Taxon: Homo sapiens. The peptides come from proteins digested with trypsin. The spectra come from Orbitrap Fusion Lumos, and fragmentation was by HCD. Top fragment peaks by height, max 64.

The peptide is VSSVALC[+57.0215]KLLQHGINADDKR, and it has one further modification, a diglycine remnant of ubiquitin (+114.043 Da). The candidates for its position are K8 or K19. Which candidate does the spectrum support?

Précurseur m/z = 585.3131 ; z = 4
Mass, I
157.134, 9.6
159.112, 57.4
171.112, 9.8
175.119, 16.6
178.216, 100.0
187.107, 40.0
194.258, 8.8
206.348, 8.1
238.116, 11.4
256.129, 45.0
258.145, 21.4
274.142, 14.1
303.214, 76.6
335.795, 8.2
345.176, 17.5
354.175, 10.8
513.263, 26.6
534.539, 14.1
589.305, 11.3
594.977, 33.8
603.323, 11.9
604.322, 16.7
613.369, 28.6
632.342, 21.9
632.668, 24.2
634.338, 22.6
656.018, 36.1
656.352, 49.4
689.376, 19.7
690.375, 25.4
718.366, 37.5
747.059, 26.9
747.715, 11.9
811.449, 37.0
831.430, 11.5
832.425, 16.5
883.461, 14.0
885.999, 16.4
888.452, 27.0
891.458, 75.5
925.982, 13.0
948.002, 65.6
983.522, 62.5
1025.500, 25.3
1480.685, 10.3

The site that agrees with y2 at 303.214, y9++ at 513.263 and y8 at 888.452 is K8 and not K19. It is on K8, making the peptide VSSVALC[+57.0215]K[+114.0429]LLQHGINADDKR.

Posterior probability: 99%
Annotated peaks: a2 (159.11), internal VA (171.11), y1 (175.12), b2 (187.11), b3-H2O (256.13), internal SVA (258.15), b3 (274.14), y2 (303.21), internal SSVA (345.18), y9++ (513.26), y15+++ (632.34), y16+++ (656.02), y16+++ M+1 (656.35), y12++ (690.38), y19+++ (747.06), y13++ (811.45), y7 (831.43), y8 (888.45), y14++ (891.46), y15++ (948.00), y16++ (983.52), y9 (1025.50)